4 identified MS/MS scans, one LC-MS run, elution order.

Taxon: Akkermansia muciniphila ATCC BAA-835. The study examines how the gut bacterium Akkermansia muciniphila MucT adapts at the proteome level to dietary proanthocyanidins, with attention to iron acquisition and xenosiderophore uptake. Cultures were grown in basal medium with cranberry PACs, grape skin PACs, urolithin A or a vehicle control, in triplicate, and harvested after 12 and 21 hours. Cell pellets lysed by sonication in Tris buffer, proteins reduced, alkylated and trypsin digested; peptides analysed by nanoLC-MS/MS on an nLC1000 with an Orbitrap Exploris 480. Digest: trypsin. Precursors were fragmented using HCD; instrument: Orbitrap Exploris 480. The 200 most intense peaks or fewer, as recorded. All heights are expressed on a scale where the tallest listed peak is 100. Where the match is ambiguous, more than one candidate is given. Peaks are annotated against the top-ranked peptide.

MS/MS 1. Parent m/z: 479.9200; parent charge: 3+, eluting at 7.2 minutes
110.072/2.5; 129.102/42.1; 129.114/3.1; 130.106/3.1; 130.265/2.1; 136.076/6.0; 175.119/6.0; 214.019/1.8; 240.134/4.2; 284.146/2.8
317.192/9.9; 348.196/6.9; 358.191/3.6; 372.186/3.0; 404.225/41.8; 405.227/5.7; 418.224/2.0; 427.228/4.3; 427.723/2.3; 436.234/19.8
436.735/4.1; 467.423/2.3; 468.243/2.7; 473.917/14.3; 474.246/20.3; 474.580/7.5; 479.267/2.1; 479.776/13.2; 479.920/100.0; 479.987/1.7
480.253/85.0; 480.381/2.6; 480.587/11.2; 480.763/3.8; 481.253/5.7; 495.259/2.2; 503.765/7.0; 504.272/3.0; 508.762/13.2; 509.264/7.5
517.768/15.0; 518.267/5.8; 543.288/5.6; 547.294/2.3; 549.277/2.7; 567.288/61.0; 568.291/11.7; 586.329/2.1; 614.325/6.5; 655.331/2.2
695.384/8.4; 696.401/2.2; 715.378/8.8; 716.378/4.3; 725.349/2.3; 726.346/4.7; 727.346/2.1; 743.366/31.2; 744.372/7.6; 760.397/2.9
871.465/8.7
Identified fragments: y1 +R = 175.119 | y3 +AA = 317.192 | y4 +S = 404.225 | y5 +Y = 567.288 | y5++ = 284.146 | y6 +K = 695.384 | y6++ = 348.196 | y11++ = 655.331 | b4 = 543.288 | b5 +A = 614.325 | b6 +E = 743.366 | b6++ = 372.186 | b7 +K = 871.465 | b7++ = 436.234 | b8++ +Y = 517.768 | y5-H2O = 549.277 | b6-H2O = 725.349 | b6-NH3 = 726.346 | b7-H2O++ = 427.228 | b7-NH3++ = 427.723 | b8-H2O++ = 508.762 | a5 = 586.329 | prec-H2O+++ = 473.917 | prec-NH3+++ = 474.246 | prec+++ = 479.920 | immonium R = 129.114 | immonium Y = 136.076 | y4 isotope = 405.227 | b7++ isotope = 436.735 | prec-NH3+++ isotope = 474.580 | prec+++ isotope = 480.253 | prec+++ 2nd isotope = 480.587 | b8-H2O++ isotope = 509.264 | b8++ isotope = 518.267 | y5 isotope = 568.291 | b6-NH3 isotope = 727.346 | b6 isotope = 744.372
Interpretation: KREEAEKYSAAR
Probability correct: 99%
Mods: none | Formula: C60H100N20O21

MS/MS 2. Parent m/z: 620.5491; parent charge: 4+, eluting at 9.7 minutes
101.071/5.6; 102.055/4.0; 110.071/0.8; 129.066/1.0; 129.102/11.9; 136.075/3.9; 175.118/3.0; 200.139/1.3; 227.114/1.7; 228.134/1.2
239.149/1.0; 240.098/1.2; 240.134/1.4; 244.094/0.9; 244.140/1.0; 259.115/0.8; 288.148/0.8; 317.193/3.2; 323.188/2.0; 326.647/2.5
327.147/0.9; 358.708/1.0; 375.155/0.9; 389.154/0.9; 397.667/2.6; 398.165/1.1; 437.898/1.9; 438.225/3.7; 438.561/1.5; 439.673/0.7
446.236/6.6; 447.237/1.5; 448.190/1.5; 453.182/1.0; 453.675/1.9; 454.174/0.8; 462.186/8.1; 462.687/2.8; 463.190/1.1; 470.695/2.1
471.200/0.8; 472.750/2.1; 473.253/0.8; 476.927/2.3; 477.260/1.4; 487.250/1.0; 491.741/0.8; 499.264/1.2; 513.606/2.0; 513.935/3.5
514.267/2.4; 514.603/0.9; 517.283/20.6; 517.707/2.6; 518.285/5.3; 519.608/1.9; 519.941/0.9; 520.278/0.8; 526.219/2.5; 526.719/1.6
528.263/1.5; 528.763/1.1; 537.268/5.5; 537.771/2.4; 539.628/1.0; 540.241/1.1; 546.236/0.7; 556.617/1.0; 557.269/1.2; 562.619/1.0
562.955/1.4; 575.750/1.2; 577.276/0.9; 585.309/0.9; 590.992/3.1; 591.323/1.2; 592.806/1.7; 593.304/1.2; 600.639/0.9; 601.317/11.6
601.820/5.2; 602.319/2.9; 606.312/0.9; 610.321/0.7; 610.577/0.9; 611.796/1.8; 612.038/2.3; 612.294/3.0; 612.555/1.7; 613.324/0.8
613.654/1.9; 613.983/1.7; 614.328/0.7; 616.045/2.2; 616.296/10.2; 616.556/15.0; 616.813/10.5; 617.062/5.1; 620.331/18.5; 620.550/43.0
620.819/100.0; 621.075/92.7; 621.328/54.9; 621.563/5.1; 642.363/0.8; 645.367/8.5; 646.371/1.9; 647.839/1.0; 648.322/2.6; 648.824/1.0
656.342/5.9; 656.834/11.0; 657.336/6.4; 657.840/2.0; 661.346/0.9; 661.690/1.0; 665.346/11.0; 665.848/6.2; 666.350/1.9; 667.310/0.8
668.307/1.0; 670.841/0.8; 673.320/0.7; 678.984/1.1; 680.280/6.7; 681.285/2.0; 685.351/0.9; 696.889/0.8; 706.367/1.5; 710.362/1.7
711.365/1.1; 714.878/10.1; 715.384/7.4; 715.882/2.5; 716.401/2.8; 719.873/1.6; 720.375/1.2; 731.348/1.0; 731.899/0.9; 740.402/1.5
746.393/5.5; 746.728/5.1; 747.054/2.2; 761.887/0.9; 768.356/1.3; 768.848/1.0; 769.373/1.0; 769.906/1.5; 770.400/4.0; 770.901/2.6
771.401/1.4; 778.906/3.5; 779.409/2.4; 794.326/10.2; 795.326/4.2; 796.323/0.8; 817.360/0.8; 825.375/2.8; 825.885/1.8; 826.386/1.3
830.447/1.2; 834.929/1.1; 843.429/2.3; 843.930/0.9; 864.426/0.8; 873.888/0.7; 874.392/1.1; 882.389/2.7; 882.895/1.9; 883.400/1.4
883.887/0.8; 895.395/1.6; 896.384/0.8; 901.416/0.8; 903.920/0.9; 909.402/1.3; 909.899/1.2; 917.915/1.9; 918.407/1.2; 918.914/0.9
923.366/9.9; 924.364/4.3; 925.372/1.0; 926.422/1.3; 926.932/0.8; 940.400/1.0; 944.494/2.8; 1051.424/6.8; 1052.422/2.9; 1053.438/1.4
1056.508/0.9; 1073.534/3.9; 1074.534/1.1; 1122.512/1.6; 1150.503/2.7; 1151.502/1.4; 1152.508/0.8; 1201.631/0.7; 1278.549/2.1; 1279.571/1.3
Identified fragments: y1 +R = 175.118 | y3 +AA = 317.193 | y4 +E = 446.236 | y6 +KA = 645.367 | y6++ = 323.188 | y7 +A = 716.401 | y7++ = 358.708 | y8 +N = 830.447 | y9 +N = 944.494 | y9++ = 472.750 | y10 +E = 1073.534 | y10++ = 537.268 | y11 +K = 1201.631 | y11++ = 601.317 | y12++ +Q = 665.346 | y13++ +V = 714.878 | y13+++ = 476.927 | y14++ +Q = 778.906 | y14+++ = 519.608 | y15++ +E = 843.429 | y15+++ = 562.619 | y16+++ +N = 600.639 | y19+++ +NDY = 731.348 | b2 +MR = 288.148 | b4++ +ND = 259.115 | b5 +Y = 680.280 | b6 +N = 794.326 | b6++ = 397.667 | b7 +E = 923.366 | b7++ = 462.186 | b8 +Q = 1051.424 | b8++ = 526.219 | b9 +V = 1150.503 | b9++ = 575.750 | b10 +Q = 1278.549 | b12++ +KE = 768.356 | b13++ +N = 825.375 | b14++ +N = 882.389 | b15++ +A = 917.915 | y5-H2O = 499.264 | y10-NH3 = 1056.508 | y10-H2O++ = 528.263 | y11-NH3++ = 592.806 | y12-H2O++ = 656.342 | y12-NH3++ = 656.834 | y13-NH3++ = 706.367 | y14-H2O++ = 769.906 | y14-NH3++ = 770.400 | y15-NH3++ = 834.929 | b6-NH3++ = 389.154 | b7-H2O++ = 453.182 | b7-NH3++ = 453.675 | b8-NH3++ = 517.707 | b14-NH3++ = 873.888 | b15-NH3++ = 909.402 | prec-H2O++++ = 616.045 | prec-NH3++++ = 616.296 | prec++++ = 620.550 | internal AK = 200.139 | internal QV = 228.134 | internal NE = 244.094 | immonium Q = 101.071 | immonium E = 102.055 | immonium Y = 136.075 | b6++ isotope = 398.165 | y4 isotope = 447.237 | b7-NH3++ isotope = 454.174 | b7++ isotope = 462.687 | b7++ 2nd isotope = 463.190 | y9++ isotope = 473.253 | y13+++ isotope = 477.260 | y14+++ isotope = 519.941 | y14+++ 2nd isotope = 520.278 | b8++ isotope = 526.719 | y10-H2O++ isotope = 528.763 | y10++ isotope = 537.771 | y15+++ isotope = 562.955 | y11-NH3++ isotope = 593.304 | y11++ isotope = 601.820 | y11++ 2nd isotope = 602.319 | y6 isotope = 646.371 | y12-NH3++ isotope = 657.336 | y12-NH3++ 2nd isotope = 657.840 | y12++ isotope = 665.848 | y12++ 2nd isotope = 666.350 | b5 isotope = 681.285 | y13++ isotope = 715.384 | y13++ 2nd isotope = 715.882 | y14-NH3++ isotope = 770.901 | y14-NH3++ 2nd isotope = 771.401 | y14++ isotope = 779.409 | b6 isotope = 795.326 | b6 2nd isotope = 796.323 | y15++ isotope = 843.930 | b14-NH3++ isotope = 874.392 | b14++ isotope = 882.895 | b14++ 2nd isotope = 883.400 | b15-NH3++ isotope = 909.899 | b7 isotope = 924.364 | b7 2nd isotope = 925.372 | b8 isotope = 1052.422 | y10 isotope = 1074.534 | b9 isotope = 1151.502 | b9 2nd isotope = 1152.508
Interpretation: MRNDYNEQVQKENNAKAEAAR
Probability correct: 99%
Mods: none | Formula: C100H163N35O37S

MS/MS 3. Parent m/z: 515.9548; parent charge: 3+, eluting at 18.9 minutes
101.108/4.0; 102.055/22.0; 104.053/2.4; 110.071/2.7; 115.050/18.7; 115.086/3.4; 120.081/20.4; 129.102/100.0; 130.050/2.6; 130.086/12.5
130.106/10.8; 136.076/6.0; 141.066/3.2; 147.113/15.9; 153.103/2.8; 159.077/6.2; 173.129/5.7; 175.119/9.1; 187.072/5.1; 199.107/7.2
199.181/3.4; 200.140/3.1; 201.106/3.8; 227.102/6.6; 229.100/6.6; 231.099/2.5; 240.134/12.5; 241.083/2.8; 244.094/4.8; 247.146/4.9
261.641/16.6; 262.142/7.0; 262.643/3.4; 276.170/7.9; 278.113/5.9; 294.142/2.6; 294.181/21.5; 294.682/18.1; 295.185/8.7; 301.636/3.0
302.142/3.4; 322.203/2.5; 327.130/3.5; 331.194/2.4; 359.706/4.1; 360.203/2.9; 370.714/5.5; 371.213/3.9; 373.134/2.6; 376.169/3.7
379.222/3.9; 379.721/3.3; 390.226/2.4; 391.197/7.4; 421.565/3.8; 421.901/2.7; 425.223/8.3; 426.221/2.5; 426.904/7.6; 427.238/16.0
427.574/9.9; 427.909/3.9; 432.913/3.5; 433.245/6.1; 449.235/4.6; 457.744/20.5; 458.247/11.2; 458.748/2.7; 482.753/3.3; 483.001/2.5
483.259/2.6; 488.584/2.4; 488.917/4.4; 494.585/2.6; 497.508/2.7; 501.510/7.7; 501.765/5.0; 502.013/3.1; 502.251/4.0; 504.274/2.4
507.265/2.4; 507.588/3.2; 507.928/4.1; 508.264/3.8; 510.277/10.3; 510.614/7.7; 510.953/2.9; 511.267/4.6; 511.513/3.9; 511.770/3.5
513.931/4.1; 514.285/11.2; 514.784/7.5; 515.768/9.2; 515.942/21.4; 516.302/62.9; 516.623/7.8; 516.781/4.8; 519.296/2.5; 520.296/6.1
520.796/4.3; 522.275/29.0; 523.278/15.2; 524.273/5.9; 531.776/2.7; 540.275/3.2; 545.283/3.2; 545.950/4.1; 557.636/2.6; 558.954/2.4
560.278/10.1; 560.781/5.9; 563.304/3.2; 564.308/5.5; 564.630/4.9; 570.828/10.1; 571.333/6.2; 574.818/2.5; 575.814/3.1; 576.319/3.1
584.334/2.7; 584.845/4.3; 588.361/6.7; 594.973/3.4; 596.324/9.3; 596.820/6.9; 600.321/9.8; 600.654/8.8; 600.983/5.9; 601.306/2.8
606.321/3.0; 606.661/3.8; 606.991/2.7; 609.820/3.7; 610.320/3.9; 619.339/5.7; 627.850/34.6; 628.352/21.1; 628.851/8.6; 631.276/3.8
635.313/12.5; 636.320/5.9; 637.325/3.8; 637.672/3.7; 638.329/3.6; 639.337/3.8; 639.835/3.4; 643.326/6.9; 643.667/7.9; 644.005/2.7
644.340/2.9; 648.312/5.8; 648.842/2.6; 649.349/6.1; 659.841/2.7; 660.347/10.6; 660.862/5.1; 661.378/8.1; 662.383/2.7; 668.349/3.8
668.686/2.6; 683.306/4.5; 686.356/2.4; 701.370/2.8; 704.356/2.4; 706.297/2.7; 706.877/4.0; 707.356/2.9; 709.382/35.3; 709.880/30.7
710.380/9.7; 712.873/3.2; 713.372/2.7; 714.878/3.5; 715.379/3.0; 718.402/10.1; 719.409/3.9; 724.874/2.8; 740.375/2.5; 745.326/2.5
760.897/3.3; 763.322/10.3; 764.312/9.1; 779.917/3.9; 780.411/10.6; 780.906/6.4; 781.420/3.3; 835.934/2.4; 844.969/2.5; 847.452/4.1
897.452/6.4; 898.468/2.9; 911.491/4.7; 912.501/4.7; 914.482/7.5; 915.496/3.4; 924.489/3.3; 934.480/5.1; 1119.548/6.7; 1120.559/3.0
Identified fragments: y1 +R = 175.119 | y5 = 588.361 | y8 +PND = 914.482 | y8++ = 457.744 | y9++ +L = 514.285 | y10++ +L = 570.828 | y11++ +N = 627.850 | y12++ +Y = 709.382 | b4 = 519.296 | y6-NH3 = 686.356 | y8-NH3 = 897.452 | y8-NH3++ = 449.235 | y11-NH3++ = 619.339 | a1 = 101.108 | prec-NH3+++ = 510.277 | immonium Y = 136.076 | y8++ isotope = 458.247 | y8++ 2nd isotope = 458.748 | prec-NH3+++ isotope = 510.614 | prec-NH3+++ 2nd isotope = 510.953 | y9++ isotope = 514.784 | y10++ isotope = 571.333 | y11++ isotope = 628.352 | y11++ 2nd isotope = 628.851 | y12++ isotope = 709.880 | y12++ 2nd isotope = 710.380
Interpretation: KYNLLPNDSGLRR
Probability correct: 99%
Mods: none | Formula: C67H112N22O20

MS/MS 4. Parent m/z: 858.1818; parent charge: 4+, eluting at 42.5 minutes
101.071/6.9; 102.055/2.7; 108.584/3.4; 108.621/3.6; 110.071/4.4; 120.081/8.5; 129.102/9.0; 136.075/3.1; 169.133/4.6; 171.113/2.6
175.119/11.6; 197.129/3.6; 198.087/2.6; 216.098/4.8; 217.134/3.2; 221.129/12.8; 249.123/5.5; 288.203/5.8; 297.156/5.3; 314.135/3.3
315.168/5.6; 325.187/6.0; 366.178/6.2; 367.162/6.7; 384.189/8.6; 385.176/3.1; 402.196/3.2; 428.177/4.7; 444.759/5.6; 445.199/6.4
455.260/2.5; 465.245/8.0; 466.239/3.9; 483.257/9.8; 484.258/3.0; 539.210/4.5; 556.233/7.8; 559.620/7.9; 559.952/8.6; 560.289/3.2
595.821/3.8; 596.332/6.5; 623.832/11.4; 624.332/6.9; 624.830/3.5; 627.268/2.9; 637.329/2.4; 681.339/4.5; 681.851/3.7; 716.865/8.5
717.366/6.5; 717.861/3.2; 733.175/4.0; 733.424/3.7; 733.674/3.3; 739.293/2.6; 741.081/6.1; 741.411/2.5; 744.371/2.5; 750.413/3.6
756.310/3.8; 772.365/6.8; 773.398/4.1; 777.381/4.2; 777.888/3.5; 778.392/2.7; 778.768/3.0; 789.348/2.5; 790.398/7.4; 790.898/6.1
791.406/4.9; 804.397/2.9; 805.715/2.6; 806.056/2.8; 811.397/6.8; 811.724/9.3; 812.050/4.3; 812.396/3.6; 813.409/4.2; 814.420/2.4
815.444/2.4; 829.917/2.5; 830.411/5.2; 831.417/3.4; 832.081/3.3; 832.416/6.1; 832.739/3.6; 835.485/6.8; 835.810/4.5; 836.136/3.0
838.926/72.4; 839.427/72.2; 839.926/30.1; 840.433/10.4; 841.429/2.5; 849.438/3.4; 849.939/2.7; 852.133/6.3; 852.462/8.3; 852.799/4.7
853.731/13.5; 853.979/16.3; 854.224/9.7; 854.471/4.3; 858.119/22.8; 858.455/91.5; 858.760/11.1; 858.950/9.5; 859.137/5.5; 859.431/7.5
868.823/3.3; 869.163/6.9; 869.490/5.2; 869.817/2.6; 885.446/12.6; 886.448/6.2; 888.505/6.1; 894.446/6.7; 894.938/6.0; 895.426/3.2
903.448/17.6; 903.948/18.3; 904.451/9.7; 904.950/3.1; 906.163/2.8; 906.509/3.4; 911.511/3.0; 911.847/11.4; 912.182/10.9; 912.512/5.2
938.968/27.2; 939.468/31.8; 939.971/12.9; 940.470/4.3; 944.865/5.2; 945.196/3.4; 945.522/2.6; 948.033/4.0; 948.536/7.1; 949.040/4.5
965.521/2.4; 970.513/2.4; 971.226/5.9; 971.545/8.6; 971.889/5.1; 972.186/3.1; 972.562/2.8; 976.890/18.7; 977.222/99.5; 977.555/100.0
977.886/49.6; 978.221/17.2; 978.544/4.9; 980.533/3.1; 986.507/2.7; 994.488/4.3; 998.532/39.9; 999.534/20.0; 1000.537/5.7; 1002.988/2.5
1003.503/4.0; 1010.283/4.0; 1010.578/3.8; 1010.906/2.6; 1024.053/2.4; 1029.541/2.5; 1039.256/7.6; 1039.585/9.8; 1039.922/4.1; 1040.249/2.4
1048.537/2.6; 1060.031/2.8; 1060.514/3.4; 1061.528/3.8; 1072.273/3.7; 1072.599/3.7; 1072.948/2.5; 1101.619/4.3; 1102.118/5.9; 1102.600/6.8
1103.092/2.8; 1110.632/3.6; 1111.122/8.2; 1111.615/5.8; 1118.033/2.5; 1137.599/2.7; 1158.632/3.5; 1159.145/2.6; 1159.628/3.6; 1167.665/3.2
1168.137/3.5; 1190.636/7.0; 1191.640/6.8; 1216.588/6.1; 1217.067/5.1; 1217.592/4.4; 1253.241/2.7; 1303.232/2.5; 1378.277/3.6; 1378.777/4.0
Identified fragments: y1 +R = 175.119 | y2 +L = 288.203 | y7 = 888.505 | y7++ = 444.759 | y11++ = 623.832 | y12++ +D = 681.339 | y13++ +A = 716.865 | y14++ +F = 790.398 | y15++ +P = 838.926 | y15+++ = 559.620 | y16++ +E = 903.448 | y17++ +A = 938.968 | y18++ +Q = 1002.988 | y22++ = 1216.588 | y22+++ = 811.397 | y28++++ = 778.392 | b2 +TF = 249.123 | b7 = 772.365 | b8 +I = 885.446 | b9 +I = 998.532 | b14++ = 777.381 | y8-NH3 = 986.507 | y15-H2O++ = 829.917 | y15-NH3++ = 830.411 | y16-H2O++ = 894.446 | y18-NH3++ = 994.488 | b9-H2O = 980.533 | b15-NH3++ = 804.397 | a2 = 221.129 | a7 = 744.371 | internal PTD = 314.135 | internal DHI = 366.178 | internal PTDN = 428.177 | internal VDHI = 465.245 | internal PTDNQ = 556.233 | immonium Q = 101.071 | immonium E = 102.055 | immonium H = 110.071 | immonium F = 120.081 | y15+++ isotope = 559.952 | y15+++ 2nd isotope = 560.289 | y11++ isotope = 624.332 | y11++ 2nd isotope = 624.830 | y13++ isotope = 717.366 | y13++ 2nd isotope = 717.861 | b14++ isotope = 777.888 | y14++ isotope = 790.898 | y14++ 2nd isotope = 791.406 | y22+++ isotope = 811.724 | y15++ isotope = 839.427 | y15++ 2nd isotope = 839.926 | y15++ 3rd isotope = 840.433 | b8 isotope = 886.448 | y16++ isotope = 903.948 | y16++ 2nd isotope = 904.451 | y16++ 3rd isotope = 904.950 | y17++ isotope = 939.468 | y17++ 2nd isotope = 939.971 | y17++ 3rd isotope = 940.470 | b9 isotope = 999.534 | b9 2nd isotope = 1000.537
Interpretation: TFATVDHIIPTDNQAEPFADATADAMIRELR
Probability correct: 90%
Mods: none | Formula: C149H233N41O50S